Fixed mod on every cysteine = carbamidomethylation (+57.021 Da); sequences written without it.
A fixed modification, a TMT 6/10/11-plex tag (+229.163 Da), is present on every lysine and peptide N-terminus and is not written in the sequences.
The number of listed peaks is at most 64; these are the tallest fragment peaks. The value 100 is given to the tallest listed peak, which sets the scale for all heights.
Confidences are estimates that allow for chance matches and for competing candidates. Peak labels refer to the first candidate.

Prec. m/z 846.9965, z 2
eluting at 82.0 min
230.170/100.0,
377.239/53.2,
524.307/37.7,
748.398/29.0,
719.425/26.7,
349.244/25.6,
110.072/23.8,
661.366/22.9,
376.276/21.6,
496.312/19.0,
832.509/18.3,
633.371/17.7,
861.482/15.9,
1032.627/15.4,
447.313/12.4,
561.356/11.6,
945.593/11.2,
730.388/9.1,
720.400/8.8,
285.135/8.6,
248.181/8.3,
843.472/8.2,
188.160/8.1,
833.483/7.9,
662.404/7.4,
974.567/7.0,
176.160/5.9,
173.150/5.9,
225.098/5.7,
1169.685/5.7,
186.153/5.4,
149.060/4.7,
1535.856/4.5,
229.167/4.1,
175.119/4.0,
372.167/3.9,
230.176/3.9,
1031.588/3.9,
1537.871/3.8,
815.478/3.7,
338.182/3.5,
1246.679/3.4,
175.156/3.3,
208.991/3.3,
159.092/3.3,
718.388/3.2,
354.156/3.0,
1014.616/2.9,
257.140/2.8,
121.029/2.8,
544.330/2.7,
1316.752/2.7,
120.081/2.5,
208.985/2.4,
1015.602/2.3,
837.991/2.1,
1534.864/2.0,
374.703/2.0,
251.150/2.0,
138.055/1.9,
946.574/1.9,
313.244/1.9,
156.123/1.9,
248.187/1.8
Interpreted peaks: intact tag 230.170; b1 377.239; b2 524.307; b4 748.398; y5 719.425; a1 349.244; H immonium 110.072; b3 661.366; y1 376.276; a2 496.312; y6 832.509; a3 633.371; b5 861.482; y8 1032.627; y2 447.313; y3 561.356; y7 945.593; b4-H2O 730.388; a4 720.400; internal FH 285.135; b5-H2O 843.472; a5 833.483; y4 662.404; b6 974.567; internal HS 225.098; y9 1169.685; internal FHS 372.167; b7 1031.588; y6-NH3 815.478; internal HSL 338.182; b9 1246.679; internal FHS-H2O 354.156; y8-H2O 1014.616; internal FH-CO 257.140; y3-NH3 544.330; y10 1316.752; F immonium 120.081; y8-NH3 1015.602; precursor-H2O 2+ 837.991; a6 946.574
Call: FFHSLLGTNAK (confidence 0.99)
Modifications: only the fixed ones
Elemental formula: C74[13C]8H127N17[15N]2O19
Error: +1.2 ppm
Share of listed intensity explained: 86%
Species: Homo sapiens
Precursor neutral mass: 1691.978 Da
Stretches of unproven order: none

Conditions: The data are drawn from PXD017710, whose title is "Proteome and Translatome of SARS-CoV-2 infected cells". Derived from Homo sapiens. Sample details: run type: fraction series; material: cells; fraction: 8. The digesting enzyme was trypsin. Acquisition: HCD on Q Exactive HF.